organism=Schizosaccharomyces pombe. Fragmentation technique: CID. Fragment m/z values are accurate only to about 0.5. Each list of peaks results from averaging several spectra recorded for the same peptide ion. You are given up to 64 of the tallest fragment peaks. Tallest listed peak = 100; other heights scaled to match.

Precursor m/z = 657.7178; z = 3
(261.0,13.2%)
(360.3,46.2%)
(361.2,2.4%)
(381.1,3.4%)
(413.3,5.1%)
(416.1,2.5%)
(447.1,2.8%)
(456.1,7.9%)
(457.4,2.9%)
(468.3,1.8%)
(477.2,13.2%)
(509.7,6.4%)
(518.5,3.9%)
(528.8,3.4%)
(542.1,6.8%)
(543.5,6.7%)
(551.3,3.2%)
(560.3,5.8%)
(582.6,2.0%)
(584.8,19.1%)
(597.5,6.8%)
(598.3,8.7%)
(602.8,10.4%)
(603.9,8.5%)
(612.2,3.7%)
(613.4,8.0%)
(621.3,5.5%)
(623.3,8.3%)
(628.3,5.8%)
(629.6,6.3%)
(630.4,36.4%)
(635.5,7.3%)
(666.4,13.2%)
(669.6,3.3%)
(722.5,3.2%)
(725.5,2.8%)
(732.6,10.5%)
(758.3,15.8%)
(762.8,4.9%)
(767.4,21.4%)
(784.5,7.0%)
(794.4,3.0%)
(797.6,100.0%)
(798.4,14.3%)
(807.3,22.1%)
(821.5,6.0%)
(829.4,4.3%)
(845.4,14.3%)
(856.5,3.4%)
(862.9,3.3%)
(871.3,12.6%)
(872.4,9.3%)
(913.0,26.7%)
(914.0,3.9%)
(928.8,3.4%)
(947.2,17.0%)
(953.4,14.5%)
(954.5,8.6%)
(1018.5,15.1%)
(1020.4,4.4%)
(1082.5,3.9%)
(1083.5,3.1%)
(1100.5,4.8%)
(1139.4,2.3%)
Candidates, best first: {"M(ox)LVPSITIFWTPLPLVK": 0.99}
Elemental formula: C97H155N19O22S | Bonds covered: 6 of 16 | Protein match: IMP-specific 5'-nucleotidase 1 (isn1, O14349) | Protein's organism: Schizosaccharomyces pombe
Ions assigned:
m/z 261.0: b2
m/z 477.2: y8(2+)
m/z 509.7: b9(2+)
m/z 598.3: y10-H2O(2+)
m/z 602.8: b10(2+)
m/z 666.4: y6
m/z 758.3: b7 or b13(2+)
m/z 767.4: y7
m/z 797.6: y14-H2O(2+) or b14-H2O(2+)
m/z 807.3: b14(2+)
m/z 871.3: b8
m/z 913.0: b16(2+) or y16(2+)
m/z 953.4: y8
m/z 954.5: y8 iso1
m/z 1018.5: b9
m/z 1082.5: y9-H2O
m/z 1100.5: y9